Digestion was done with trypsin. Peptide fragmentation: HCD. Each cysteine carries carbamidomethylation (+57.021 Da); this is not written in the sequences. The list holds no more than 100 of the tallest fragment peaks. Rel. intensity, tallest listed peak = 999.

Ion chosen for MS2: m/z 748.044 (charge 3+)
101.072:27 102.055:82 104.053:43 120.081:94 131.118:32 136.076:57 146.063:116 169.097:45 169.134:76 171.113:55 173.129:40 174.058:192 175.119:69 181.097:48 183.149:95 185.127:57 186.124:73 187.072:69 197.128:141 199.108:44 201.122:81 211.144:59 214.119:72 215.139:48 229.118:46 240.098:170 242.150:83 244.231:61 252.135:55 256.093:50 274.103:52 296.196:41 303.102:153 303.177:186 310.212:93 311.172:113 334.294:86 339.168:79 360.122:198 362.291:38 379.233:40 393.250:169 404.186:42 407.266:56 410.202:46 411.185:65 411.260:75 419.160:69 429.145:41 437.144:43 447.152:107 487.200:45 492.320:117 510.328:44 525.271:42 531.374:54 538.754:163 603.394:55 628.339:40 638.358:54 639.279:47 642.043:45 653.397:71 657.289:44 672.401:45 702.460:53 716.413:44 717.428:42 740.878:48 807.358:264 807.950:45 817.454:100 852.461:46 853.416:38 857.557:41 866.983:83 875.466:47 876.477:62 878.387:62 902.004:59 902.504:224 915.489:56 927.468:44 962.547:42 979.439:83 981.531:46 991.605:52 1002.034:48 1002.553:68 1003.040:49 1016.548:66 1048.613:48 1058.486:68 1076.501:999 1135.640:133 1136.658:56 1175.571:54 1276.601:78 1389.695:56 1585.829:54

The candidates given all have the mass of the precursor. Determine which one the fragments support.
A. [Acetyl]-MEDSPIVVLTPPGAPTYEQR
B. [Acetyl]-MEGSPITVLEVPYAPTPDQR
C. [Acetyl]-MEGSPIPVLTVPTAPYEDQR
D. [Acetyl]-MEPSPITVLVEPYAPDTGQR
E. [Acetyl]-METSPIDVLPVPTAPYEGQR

[Acetyl]-MEGSPIPVLTVPTAPYEDQR, listed as C. Matching the b and y ions to the spectrum gives 4 for A, 8 for B, 18 for C, 4 for D and 5 for E.

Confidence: 0.99
Annotated peaks:
101.07	immonium Q
102.06	immonium E
104.05	immonium M
136.08	immonium Y
146.06	a1
174.06	b1
175.12	y1
256.09	internal EGS-H2O
274.10	internal EGS
303.10	b2
303.18	y2
310.21	internal IPV
360.12	b3
404.19	y6^2+
407.27	internal PIPV
411.26	internal PVLT
419.16	a4
429.15	b4-H2O
447.15	b4
510.33	internal PVLTV
538.75	y9^2+
628.34	y17^3+
639.28	b6-H2O
657.29	b6
807.36	y6
853.42	b8
878.39	y7
979.44	y8
1058.49	y9-H2O
1076.50	y9
1175.57	y10
1276.60	y11
1389.70	y12
1585.83	y14